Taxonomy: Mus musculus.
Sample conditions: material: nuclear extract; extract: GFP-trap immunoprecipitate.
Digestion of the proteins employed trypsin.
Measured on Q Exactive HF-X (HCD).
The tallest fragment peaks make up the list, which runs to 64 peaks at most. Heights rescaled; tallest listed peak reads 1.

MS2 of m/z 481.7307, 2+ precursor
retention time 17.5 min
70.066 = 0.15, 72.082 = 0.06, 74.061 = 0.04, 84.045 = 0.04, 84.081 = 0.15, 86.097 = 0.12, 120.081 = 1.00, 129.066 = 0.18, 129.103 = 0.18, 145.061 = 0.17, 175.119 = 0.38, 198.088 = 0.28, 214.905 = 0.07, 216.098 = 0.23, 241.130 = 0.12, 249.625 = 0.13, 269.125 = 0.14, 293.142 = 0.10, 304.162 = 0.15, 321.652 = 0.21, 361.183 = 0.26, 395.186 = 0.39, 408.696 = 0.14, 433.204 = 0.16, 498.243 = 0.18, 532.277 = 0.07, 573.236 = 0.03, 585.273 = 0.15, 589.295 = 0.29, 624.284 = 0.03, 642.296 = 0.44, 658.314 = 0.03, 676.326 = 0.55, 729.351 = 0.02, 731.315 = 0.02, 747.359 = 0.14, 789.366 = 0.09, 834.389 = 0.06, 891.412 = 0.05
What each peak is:
175.119	y1
304.162	y2
433.204	y3
532.277	y4
589.295	y5
676.326	y6
747.359	y7
834.389	y8
891.412	y9
129.066	b2
216.098	b3
658.314	y6-H2O
729.351	y7-H2O
408.696	y8-H2O++
198.088	b3-H2O
269.125	b4-H2O
145.061	int. GS
72.082	immonium V
84.045	immonium E-H2O
Assignment: AGSASGVEER (confident, 99%)
Calculated monoisotopic mass: 961.4465 Da
Intensity explained: 45%
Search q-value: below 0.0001
From protein: ADP-ribosylation factor-like protein 6-interacting protein 4 (Arl6ip4, Q9JM93)
Protein's organism: Mus musculus
Neutral mass: 961.447 Da
Order not fixed by the main ion series: none
Probable second peptide in the scan: GDFGSHGER (2+), giving y3 361.183, y4 498.243, y5 585.273, y6 642.296, y7 789.366